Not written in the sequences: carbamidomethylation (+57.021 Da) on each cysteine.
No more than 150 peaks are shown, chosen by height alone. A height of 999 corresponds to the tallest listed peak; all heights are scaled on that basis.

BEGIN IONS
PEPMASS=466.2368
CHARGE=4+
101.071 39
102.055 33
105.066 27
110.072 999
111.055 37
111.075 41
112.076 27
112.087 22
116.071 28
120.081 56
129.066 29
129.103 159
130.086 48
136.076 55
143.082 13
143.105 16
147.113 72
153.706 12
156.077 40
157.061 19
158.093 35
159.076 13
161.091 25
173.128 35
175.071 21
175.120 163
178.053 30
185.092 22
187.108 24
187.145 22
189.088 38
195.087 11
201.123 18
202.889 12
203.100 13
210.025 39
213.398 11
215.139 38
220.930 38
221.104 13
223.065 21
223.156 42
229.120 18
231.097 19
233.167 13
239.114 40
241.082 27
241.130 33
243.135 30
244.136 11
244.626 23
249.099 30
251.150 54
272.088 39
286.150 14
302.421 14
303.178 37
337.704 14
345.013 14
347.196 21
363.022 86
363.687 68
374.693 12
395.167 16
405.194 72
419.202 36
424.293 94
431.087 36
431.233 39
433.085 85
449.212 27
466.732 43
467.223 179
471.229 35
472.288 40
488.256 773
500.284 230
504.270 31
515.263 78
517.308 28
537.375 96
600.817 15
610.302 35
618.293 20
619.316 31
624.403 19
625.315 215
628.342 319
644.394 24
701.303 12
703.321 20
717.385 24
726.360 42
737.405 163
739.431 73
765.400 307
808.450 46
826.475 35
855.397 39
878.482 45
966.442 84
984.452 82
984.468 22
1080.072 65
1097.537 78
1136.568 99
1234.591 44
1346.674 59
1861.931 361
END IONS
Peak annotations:
mz,ion
175.120,y1+
303.178,y2+
431.233,y3+
488.256,y4+
625.315,y5+
726.360,y6+
363.687,y6++
855.397,y7+
984.452,y8+
1097.537,y9+
1234.591,y10+
500.284,b4+
628.342,b5+
765.400,b6+
878.482,b7+
504.270,b8++
1136.568,b9+
619.316,b10++
158.093,y1-NH3+
286.150,y2-NH3+
471.229,y4-NH3+
419.202,y7-H2O++
966.442,y8-H2O+
241.130,b2-NH3+
374.693,b6-NH3++
610.302,b10-H2O++
472.288,a4+
737.405,a6+
1861.931,precursor+
195.087,int(HG)
215.139,int(IE-CO)
221.104,int(TH-H2O)
223.156,int(HI-CO)
231.097,int(ET)
239.114,int(TH)
243.135,int(IE)
251.150,int(HI)
395.167,int(EQH)
101.071,Imm-Q
102.055,Imm-E
110.072,Imm-H
112.087,Imm-R-NH3
111.075,Imm-H 13C
244.136,int(IE) 13C
Possible peptides:
1. TRIEQHIEETHGQQR 99%
Molecular formula: C76H124N28O27 | Mass error: -0.5 ppm | Matched intensity: 66% | Bonds covered: 11 of 14 | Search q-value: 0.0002 | Neutral mass: 1860.918 Da | Residues the ladder does not order: T1-E4

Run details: Digest: trypsin. Mass spectrometer: Orbitrap Fusion. Peaks come from MaxQuant's processed lists, in which most multiply charged fragments are given as 1+.